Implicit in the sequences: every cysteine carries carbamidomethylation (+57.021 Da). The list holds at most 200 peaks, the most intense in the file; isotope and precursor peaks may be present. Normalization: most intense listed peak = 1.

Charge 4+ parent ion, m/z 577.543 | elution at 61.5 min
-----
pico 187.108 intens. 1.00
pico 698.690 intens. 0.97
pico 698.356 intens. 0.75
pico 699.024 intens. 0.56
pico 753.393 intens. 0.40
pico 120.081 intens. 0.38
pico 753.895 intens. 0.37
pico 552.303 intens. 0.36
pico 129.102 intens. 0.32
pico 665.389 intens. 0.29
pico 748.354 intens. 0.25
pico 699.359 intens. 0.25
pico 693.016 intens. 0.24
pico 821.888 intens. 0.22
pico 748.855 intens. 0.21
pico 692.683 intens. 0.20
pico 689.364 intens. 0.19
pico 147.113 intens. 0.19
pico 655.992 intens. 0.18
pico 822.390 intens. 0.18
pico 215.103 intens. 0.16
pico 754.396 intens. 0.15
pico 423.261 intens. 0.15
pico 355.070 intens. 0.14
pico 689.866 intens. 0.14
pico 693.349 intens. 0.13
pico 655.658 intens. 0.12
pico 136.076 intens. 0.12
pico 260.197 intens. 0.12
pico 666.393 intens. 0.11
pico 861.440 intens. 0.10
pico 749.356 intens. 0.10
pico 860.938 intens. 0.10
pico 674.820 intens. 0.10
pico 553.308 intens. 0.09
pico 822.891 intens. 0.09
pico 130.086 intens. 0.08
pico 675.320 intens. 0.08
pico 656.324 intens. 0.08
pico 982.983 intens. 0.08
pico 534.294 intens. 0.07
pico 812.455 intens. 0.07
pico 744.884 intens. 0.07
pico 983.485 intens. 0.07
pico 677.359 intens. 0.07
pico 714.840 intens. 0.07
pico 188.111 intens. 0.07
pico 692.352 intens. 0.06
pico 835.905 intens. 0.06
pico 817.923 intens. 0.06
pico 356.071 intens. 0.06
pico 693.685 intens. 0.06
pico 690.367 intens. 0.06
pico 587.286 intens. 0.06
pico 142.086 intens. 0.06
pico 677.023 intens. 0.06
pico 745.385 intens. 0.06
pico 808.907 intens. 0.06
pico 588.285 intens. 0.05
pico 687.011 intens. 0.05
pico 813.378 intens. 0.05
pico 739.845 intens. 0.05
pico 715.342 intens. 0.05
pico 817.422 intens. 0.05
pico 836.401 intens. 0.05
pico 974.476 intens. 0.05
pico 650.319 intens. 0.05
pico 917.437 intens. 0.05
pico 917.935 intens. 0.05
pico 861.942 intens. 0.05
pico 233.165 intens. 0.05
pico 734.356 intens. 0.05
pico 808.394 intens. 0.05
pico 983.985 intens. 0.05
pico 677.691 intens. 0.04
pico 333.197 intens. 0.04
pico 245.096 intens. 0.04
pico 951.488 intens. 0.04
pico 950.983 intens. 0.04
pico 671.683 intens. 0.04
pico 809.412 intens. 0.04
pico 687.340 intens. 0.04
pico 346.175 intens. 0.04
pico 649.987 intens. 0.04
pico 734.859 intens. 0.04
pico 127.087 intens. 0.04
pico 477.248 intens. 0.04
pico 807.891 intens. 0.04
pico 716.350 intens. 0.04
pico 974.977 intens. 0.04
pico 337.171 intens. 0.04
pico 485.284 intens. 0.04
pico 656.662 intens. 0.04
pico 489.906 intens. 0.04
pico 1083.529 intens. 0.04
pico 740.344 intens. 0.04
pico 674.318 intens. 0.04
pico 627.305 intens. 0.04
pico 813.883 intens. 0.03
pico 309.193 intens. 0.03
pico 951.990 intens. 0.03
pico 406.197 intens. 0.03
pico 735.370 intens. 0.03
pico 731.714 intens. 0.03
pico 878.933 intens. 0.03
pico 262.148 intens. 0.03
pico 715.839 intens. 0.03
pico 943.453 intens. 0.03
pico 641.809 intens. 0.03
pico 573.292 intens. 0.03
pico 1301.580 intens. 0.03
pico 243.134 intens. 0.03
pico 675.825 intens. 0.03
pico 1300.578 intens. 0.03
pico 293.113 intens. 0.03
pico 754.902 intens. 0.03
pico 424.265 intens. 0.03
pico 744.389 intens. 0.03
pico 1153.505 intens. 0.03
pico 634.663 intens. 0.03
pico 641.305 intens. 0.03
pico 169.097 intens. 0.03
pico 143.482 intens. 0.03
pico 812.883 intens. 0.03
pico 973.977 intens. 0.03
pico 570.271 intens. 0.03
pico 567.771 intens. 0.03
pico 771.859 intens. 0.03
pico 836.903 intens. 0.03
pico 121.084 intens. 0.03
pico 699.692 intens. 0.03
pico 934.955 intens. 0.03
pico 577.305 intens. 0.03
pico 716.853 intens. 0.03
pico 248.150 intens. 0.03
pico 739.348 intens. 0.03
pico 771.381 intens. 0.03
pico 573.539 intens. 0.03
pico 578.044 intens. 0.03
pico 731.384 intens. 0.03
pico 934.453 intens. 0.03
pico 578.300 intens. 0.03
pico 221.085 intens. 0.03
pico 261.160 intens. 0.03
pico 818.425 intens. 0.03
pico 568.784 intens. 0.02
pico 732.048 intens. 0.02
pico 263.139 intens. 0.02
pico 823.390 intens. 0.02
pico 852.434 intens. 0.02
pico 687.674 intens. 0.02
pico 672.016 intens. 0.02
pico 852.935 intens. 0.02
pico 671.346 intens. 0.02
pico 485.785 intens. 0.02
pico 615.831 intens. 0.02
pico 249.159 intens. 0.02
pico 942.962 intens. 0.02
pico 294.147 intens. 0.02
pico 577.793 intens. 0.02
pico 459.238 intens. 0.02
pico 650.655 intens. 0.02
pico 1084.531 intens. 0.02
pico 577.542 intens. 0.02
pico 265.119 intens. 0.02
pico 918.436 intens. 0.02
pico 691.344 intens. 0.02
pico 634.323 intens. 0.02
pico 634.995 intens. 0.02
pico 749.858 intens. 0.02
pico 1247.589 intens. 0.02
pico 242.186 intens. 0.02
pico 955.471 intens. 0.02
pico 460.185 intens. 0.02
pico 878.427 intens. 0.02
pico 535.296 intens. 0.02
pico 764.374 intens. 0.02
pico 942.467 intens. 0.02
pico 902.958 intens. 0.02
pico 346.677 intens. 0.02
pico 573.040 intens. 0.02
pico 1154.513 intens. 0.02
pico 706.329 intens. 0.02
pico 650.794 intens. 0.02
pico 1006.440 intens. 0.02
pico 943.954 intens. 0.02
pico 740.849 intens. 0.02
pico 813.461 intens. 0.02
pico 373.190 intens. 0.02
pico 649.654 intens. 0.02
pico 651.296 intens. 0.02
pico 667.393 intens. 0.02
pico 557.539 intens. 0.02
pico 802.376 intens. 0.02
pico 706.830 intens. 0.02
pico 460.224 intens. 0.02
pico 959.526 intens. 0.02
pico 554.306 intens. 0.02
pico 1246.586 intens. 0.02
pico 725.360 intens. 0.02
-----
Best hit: DVKPM(+15.99)SQQFRDFFIEYLK
Probability: 0.99
Backbone bonds with an ion: 16 of 17
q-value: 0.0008
From protein: Zinc finger protein sdc-3 (sdc-3, P34706)
Protein's organism: Caenorhabditis elegans
Neutral mass: 2306.143 Da
Order not shown by the fragments: R10-D11
Fragment assignments:
* 147.113 = y1 +K
* 260.197 = y2 +L
* 423.261 = y3 +Y
* 552.303 = y4 +E
* 665.389 = y5 +I
* 333.197 = y5²⁺
* 812.455 = y6 +F
* 959.526 = y7 +F
* 615.831 = y9²⁺ +RD
* 689.364 = y10²⁺ +F
* 753.393 = y11²⁺ +Q
* 817.422 = y12²⁺ +Q
* 860.938 = y13²⁺ +S
* 934.453 = y14²⁺ +M(+15.99)
* 982.983 = y15²⁺ +P
* 655.658 = y15³⁺
* 698.356 = y16³⁺ +K
* 731.384 = y17³⁺ +V
* 215.103 = b2 +DV
* 587.286 = b5 +KPM(+15.99)
* 294.147 = b5²⁺
* 674.318 = b6 +S
* 802.376 = b7 +Q
* 674.820 = b11²⁺
* 748.354 = b12²⁺ +F
* 821.888 = b13²⁺ +F
* 878.427 = b14²⁺ +I
* 129.102 = y1-H2O
* 130.086 = y1-NH3
* 242.186 = y2-H2O
* 534.294 = y4-H2O
* 744.389 = y11-H2O²⁺
* 744.884 = y11-NH3²⁺
* 808.907 = y12-NH3²⁺
* 950.983 = y15-CH4SO²⁺
* 973.977 = y15-H2O²⁺
* 974.476 = y15-NH3²⁺
* 739.348 = b12-H2O²⁺
* 739.845 = b12-NH3²⁺
* 812.883 = b13-H2O²⁺
* 813.378 = b13-NH3²⁺
* 187.108 = a2
* 573.040 = precursor-H2O⁴⁺
* 577.542 = precursor⁴⁺
* 233.165 = internal-FI-CO
* 243.134 = internal-IE
* 245.096 = internal-PM(+15.99)
* 261.160 = internal-FI
* 265.119 = internal-EY-CO
* 293.113 = internal-EY
* 373.190 = internal-KPM(+15.99)
* 406.197 = internal-IEY
* 460.185 = internal-PM(+15.99)SQ
* 460.224 = internal-KPM(+15.99)S
* 120.081 = imm F
* 136.076 = imm Y
* 121.084 = imm F+i
* 188.111 = a2+i
* 424.265 = y3+i
* 535.296 = y4-H2O+i
* 553.308 = y4+i
* 554.306 = y4+2i
* 573.292 = precursor-H2O⁴⁺+i
* 573.539 = precursor-H2O⁴⁺+2i
* 577.793 = precursor⁴⁺+i
* 578.044 = precursor⁴⁺+2i
* 578.300 = precursor⁴⁺+3i
* 655.992 = y15³⁺+i
* 656.324 = y15³⁺+2i
* 656.662 = y15³⁺+3i
* 666.393 = y5+i
* 667.393 = y5+2i
* 675.320 = b11²⁺+i
* 675.825 = b11²⁺+2i
* 689.866 = y10²⁺+i
* 690.367 = y10²⁺+2i
* 698.690 = y16³⁺+i
* 699.024 = y16³⁺+2i
* 699.359 = y16³⁺+3i
* 731.714 = y17³⁺+i
* 732.048 = y17³⁺+2i
* 740.344 = b12-NH3²⁺+i
* 740.849 = b12-NH3²⁺+2i
* 745.385 = y11-NH3²⁺+i
* 748.855 = b12²⁺+i
* 749.356 = b12²⁺+2i
* 749.858 = b12²⁺+3i
* 753.895 = y11²⁺+i
* 754.396 = y11²⁺+2i
* 754.902 = y11²⁺+3i
* 809.412 = y12-NH3²⁺+i
* 813.461 = y6+i
* 813.883 = b13-NH3²⁺+i
* 817.923 = y12²⁺+i
* 818.425 = y12²⁺+2i
* 822.390 = b13²⁺+i
* 822.891 = b13²⁺+2i
* 823.390 = b13²⁺+3i
* 861.440 = y13²⁺+i
* 861.942 = y13²⁺+2i
* 878.933 = b14²⁺+i
* 934.955 = y14²⁺+i
* 951.488 = y15-CH4SO²⁺+i
* 951.990 = y15-CH4SO²⁺+2i
* 974.977 = y15-NH3²⁺+i
* 983.485 = y15²⁺+i
* 983.985 = y15²⁺+2i

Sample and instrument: Species: Caenorhabditis elegans. Conditions of this sample: treatment: BS3 cross-linking; dose: 0.5 mM BS3; extract: in-gel trypsin digest of cross-linked bands. The proteins underwent trypsin digestion. Acquisition was done on Orbitrap Ascend.